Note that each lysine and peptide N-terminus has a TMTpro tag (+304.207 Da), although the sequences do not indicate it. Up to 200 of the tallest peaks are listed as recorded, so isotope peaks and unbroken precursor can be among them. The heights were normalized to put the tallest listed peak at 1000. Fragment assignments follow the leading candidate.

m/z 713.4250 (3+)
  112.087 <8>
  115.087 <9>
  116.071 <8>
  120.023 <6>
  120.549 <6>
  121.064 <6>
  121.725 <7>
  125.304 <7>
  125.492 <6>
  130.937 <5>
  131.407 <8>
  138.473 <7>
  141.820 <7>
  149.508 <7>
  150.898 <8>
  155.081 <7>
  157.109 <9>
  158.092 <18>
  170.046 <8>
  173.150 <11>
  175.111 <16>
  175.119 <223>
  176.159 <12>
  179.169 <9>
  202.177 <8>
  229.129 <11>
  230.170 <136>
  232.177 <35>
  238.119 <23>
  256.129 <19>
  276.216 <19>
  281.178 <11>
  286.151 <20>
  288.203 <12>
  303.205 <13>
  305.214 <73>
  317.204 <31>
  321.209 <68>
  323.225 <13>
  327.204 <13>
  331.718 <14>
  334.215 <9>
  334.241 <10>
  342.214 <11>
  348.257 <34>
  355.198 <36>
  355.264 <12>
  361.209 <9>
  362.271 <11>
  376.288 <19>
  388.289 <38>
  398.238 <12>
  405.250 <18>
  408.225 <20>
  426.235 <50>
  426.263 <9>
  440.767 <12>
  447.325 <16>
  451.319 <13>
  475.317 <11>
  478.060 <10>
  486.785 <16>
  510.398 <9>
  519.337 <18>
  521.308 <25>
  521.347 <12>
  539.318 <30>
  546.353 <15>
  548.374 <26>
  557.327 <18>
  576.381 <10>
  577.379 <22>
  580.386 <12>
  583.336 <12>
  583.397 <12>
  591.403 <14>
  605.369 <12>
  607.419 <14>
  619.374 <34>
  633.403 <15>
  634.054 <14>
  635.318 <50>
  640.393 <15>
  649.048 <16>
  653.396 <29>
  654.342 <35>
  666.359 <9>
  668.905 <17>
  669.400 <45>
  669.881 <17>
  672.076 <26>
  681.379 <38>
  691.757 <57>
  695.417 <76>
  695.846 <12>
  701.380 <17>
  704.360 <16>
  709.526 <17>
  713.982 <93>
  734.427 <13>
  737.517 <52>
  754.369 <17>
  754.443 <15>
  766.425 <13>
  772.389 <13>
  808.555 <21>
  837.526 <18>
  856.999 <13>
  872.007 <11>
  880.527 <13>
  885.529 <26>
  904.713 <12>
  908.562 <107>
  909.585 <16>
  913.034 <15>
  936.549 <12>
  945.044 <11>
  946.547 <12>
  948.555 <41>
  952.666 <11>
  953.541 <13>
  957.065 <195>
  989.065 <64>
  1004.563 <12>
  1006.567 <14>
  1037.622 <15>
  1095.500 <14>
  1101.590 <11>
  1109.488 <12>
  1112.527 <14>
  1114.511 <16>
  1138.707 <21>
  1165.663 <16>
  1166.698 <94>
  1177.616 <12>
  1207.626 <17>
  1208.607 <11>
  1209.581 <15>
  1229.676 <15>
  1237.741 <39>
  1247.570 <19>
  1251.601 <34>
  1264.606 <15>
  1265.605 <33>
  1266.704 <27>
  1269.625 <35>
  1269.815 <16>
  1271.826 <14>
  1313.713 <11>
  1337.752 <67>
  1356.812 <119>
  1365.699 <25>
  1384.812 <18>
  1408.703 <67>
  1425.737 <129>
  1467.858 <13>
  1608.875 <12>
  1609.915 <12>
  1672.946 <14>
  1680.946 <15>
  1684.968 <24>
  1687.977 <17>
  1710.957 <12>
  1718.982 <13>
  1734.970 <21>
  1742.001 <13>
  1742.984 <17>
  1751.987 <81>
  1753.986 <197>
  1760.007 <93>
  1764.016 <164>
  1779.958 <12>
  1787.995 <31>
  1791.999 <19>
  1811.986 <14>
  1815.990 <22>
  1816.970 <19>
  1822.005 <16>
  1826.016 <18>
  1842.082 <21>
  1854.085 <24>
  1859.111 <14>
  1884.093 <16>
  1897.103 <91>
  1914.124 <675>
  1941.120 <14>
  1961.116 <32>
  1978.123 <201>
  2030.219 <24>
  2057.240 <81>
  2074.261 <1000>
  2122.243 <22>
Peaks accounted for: imm(R-NH3) at 112.087 | y1-H2O at 157.109 | y1-NH3 at 158.092 | y1 at 175.119 | intact tag at 305.214 | y5++ at 486.785 | b4++ at 519.337 | y2 at 607.419 | b6++ at 619.374 | y9++ at 701.380 | a1 at 709.526 | b1 at 737.517 | b8++ at 766.425 | b2 at 808.555 | y4-CH4SO at 837.526 | y5-CH4SO at 908.562 | a5 at 1138.707 | y7-CH4SO at 1165.663 | b5 at 1166.698 | y7 at 1229.676 | b6 at 1237.741 | y9-CH4SO at 1337.752 | a7 at 1356.812 | b7 at 1384.812
Sequence: KATQEAFM[Oxidation]KR (prob. 90%)
Modified residues: oxidation on M8; Molecular formula: C76[13C]21H163N19[15N]6O25S; Calculated monoisotopic mass: 2137.2499 Da; Mass error: +1.5 ppm; Intensity explained: 15%; Protein match: Fructose-bisphosphate aldolase B (Aldob, Q91Y97); Position in protein: 322-331; Organism: Mus musculus; Measured neutral mass: 2137.253 Da; Stretches of unproven order: none

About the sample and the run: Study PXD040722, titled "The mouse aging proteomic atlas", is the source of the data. Sample origin: Mus musculus. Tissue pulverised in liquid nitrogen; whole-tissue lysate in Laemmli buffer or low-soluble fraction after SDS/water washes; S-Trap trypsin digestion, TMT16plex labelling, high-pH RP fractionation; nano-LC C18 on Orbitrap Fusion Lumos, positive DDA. Sample conditions: strain: C57BL/6J; genotype: wild type; mixed in run: ages 6, 15, 24 and 30 months. Proteins were subjected to digestion with trypsin. What were the spectra measured on? Orbitrap Fusion Lumos.